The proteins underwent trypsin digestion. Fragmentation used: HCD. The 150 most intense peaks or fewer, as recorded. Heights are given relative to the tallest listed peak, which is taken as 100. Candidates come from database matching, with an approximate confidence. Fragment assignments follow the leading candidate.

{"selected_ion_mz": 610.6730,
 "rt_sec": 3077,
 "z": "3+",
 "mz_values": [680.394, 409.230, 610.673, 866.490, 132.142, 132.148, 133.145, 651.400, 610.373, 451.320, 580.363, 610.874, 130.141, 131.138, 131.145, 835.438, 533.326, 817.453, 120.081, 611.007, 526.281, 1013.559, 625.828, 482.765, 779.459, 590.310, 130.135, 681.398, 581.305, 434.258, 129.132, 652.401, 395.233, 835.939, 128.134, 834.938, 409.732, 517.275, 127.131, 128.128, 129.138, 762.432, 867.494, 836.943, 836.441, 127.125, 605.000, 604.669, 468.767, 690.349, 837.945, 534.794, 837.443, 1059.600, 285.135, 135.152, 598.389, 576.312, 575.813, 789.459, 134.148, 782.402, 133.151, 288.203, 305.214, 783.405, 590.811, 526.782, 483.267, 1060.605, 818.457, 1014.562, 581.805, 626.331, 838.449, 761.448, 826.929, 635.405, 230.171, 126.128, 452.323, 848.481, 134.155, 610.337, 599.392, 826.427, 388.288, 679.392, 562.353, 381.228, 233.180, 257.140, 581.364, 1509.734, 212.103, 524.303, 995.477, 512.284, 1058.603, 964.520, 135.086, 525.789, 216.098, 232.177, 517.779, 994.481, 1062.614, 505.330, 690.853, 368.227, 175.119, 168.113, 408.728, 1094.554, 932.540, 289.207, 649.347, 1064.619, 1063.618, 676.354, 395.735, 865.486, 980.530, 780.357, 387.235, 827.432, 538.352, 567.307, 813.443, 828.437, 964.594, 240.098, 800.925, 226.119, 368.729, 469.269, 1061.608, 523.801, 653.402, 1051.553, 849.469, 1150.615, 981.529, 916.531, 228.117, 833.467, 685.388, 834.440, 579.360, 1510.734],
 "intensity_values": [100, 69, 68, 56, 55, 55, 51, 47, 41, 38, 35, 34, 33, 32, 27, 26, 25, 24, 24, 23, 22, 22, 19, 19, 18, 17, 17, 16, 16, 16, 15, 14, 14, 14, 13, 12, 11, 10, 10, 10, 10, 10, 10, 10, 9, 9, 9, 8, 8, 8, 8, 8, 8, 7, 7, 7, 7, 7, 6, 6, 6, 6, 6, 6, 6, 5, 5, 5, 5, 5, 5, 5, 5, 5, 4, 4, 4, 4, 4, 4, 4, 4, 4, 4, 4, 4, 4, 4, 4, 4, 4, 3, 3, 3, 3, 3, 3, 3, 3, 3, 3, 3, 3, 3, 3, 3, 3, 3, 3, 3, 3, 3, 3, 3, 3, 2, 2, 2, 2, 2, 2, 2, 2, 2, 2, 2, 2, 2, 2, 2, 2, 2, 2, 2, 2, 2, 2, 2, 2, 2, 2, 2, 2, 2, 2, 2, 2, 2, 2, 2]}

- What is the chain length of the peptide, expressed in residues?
  Residue count: 10.

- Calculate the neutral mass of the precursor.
  First m/z − 1.00728, then × 3: 1828.997 Da.

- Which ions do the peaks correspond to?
  120.081 imm. F, 126.128 reporter ion, 127.125 reporter ion, 127.131 reporter ion, 128.128 reporter ion, 128.134 reporter ion, 129.132 reporter ion, 129.138 reporter ion, 130.135 reporter ion, 130.141 reporter ion, 131.138 reporter ion, 131.145 reporter ion, 132.142 reporter ion, 132.148 reporter ion, 133.145 reporter ion, 133.151 reporter ion, 134.148 reporter ion, 134.155 reporter ion, 135.152 reporter ion, 216.098 int(SQ), 257.140 int(FH-CO), 285.135 int(FH), 305.214 tag ion, 381.228 y4-H2O++, 409.230 b4++, 409.732 b4++ isotope, 434.258 b1, 451.320 y1, 452.323 y1 isotope, 482.765 b5++, 483.267 b5++ isotope, 505.330 a2, 517.275 b6-H2O++, 517.779 b6-H2O++ isotope, 526.281 b6++, 526.782 b6++ isotope, 533.326 b2, 562.353 y2-H2O, 575.813 y7++, 576.312 y7++ isotope, 580.363 y2, 581.305 b7-H2O++, 581.364 y2 isotope, 581.805 b7-H2O++ isotope, 590.310 b7++, 590.811 b7++ isotope, 604.669 p-H2O+++, 605.000 p-H2O+++ isotope, 610.673 p+++, 611.007 p+++ isotope, 625.828 b8++, 626.331 b8++ isotope, 649.347 y8++, 651.400 y3, 652.401 y3 isotope, 653.402 y3 2nd isotope, 680.394 b3, 681.398 b3 isotope, 690.349 b9++, 690.853 b9++ isotope, 761.448 y4-H2O, 762.432 y4-NH3, 779.459 y4, 789.459 a4, 817.453 b4, 818.457 b4 isotope, 848.481 y5-H2O, 849.469 y5-NH3, 866.490 y5, 867.494 y5 isotope, 964.520 b5, 1013.559 y6, 1014.562 y6 isotope, 1051.553 b6, 1150.615 y7

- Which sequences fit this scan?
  {"[+304.2071]-EVFHFSQAEK[+304.2071]": "99%"}

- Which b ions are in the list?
  b1, b2, b3, b4, b5, b6, b7, b8 and b9.

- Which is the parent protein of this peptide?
  E3 ubiquitin-protein transferase MAEA (Maea, Q4VC33), residues 383 to 392.

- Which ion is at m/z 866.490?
  At m/z 866.490 the ion is y5, which denotes the last 5 residues (SQAEK), charge 1+.